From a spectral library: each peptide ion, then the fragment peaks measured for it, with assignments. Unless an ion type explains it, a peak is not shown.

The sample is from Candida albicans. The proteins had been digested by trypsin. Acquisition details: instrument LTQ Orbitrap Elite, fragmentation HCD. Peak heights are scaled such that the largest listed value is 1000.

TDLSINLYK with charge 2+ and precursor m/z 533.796
(129.1031, 503) y1-18
(130.0872, 227) y1-17
(136.0765, 411) Imm-Y
(147.1136, 485) y1
(189.0882, 696) a2
(217.0832, 1000) b2
(310.1781, 393) y2
(312.1571, 510) b3-18
(315.1679, 436) int. SIN
(341.2202, 104) int. INL
(423.2629, 151) y3
(428.2564, 276) int. LSIN
(537.3072, 256) y4
(650.3911, 217) y5
(737.4230, 585) y6
(850.5104, 357) y7
(965.5402, 114) y8
Reliability: 99%

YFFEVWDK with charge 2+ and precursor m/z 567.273
(102.0557, 29) Imm-E
(120.0817, 600) Imm-F
(129.1033, 134) y1-18
(130.0872, 82) y1-17
(136.0766, 1000) Imm-Y
(147.1137, 153) y1
(159.0927, 675) Imm-W
(249.1246, 47) int. FE-28
(262.1426, 112) y2
(267.1512, 40) int. FF-28
(277.1199, 183) int. FE
(283.1456, 345) a2
(295.1457, 35) int. FF
(311.1405, 72) b2
(376.1885, 66) int. FEV
(401.1825, 25) int. VWD
(424.1877, 37) int. FFE
(448.2219, 178) y3
(547.2913, 76) y4
(676.3344, 48) y5
(823.4005, 127) y6
(970.4722, 30) y7
Reliability: 99%

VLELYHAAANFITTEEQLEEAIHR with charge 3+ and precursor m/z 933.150
(101.0720, 135) Imm-Q
(102.0560, 148) Imm-E
(110.0722, 361) Imm-H
(120.0819, 1000) Imm-F
(136.0767, 386) Imm-Y
(175.1203, 524) y1
(185.0932, 197) int. TT-18
(185.1660, 396) a2
(197.1294, 95) int. IT-18
(203.1040, 162) int. TT
(213.0882, 118) int. TE-18
(213.1611, 323) b2
(215.1402, 121) int. IT
(231.0995, 141) int. TE
(233.1664, 105) int. FI-28
(243.1348, 166) int. LE
(259.0941, 101) int. EE
(261.1607, 93) int. FI
(312.1810, 337) y2
(342.2046, 334) b3
(360.1415, 117) int. TEE
(425.2657, 163) y3
(455.2873, 95) b4
(496.3027, 303) y4
(541.7861, 107) b10(2+)
(615.3231, 239) b11(2+)
(625.3454, 373) y5
(722.3838, 90) b13(2+)
(754.3891, 566) y6
(826.4516, 204) b7
(867.4749, 511) y7
(897.4933, 197) b8
(968.5300, 221) b9
(978.5069, 148) y8-17
(995.5314, 321) y8
(1082.5690, 524) b10
(1090.5371, 124) y19(2+)
(1107.5546, 102) y9-17
(1124.5782, 390) y9
(1229.6395, 518) b11
(1253.6237, 292) y10
(1342.7205, 173) b12
(1354.6680, 303) y11
(1455.7191, 503) y12
Reliability: 99%

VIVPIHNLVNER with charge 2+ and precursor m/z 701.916
(110.0722, 581) Imm-H
(169.1346, 38) int. VP-28
(175.1200, 249) y1
(183.1502, 174) int. PI-28
(185.1659, 750) a2
(197.1296, 63) int. VP
(211.1454, 60) int. PI
(213.1609, 1000) b2
(228.1354, 36) int. NL
(252.1108, 53) int. HN
(312.2296, 46) b3
(348.2053, 69) int. PIH
(418.2072, 59) y3
(441.2355, 455) y7(2+)
(456.2480, 44) int. LVNE
(497.7776, 58) y8(2+)
(517.2769, 70) y4
(537.7951, 52) y9-17(2+)
(546.3044, 441) y9(2+)
(595.8402, 148) y10(2+)
(630.3625, 85) y5
(674.4044, 40) int. PIHNLV
(744.4037, 270) y6
(881.4637, 244) y7
(994.5488, 73) y8
(1074.5754, 37) y9-17
(1091.6016, 694) y9
(1190.6725, 83) y10
Reliability: 99%

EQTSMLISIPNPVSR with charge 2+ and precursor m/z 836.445
(101.0719, 67) Imm-Q
(102.0560, 95) a1
(104.0538, 98) Imm-M
(169.1349, 55) int. PV-28
(175.1201, 161) y1
(183.1506, 86) int. IP-28
(187.1088, 140) int. VS
(197.1298, 54) int. PV
(211.1462, 51) int. IP
(212.1043, 149) int. PN
(230.1149, 75) a2
(240.0993, 280) b2-18
(241.0832, 63) b2-17
(258.1100, 199) b2
(262.1535, 59) y2
(302.1192, 70) int. TSM-18
(320.1289, 64) int. TSM
(341.1479, 136) b3-18
(359.1572, 60) b3
(428.1793, 178) b4-18
(441.2490, 68) y4-17
(458.2752, 127) y4
(559.2181, 129) b5-18
(652.3459, 88) y6-17
(669.3721, 1000) y6
(672.3028, 86) b6-18
(690.3169, 68) b6
(782.4559, 238) y7
(869.4896, 963) y8
(982.5745, 635) y9
(1095.6610, 386) y10
(1226.7086, 134) y11
(1313.7297, 137) y12
(1414.7880, 138) y13
Reliability: 99%